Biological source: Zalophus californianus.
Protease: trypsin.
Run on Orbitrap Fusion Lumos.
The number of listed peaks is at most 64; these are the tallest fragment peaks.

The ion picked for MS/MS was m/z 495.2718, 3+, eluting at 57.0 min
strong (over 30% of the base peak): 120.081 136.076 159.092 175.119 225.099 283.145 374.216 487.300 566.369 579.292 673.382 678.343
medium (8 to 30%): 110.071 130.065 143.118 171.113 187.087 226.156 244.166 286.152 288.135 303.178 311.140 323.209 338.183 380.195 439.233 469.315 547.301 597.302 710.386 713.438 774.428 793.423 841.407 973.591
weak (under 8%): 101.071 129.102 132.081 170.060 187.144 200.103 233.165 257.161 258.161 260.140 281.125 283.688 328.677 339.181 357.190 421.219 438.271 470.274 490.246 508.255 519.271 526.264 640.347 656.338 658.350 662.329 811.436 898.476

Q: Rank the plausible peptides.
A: SHITSALTWLAQR (confidence 99%)

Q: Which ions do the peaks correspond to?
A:
y1 175.119
y2 303.178
y3 374.216
y4 487.300
y5 673.382
y6 774.428
b2 225.099
b3 338.183
b4 439.233
b5 526.264
b6 597.302
b7 710.386
b8 811.436
y2-NH3 286.152
y3-NH3 357.190
y4-NH3 470.274
y5-NH3++ 328.677
b4-H2O 421.219
b5-H2O 508.255
b6-H2O 579.292
b8-H2O 793.423
int(AQ) 200.103
int(TW-CO) 260.140
int(TW) 288.135
Q immonium 101.071
H immonium 110.071
W immonium 159.092

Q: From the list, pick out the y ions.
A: y1, y2, y3, y4, y5 and y6.

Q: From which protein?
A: Pregnancy zone protein-like isoform X1 (LOC113922136, A0A6J2D000), residues 1063 to 1075.

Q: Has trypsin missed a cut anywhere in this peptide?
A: None were missed.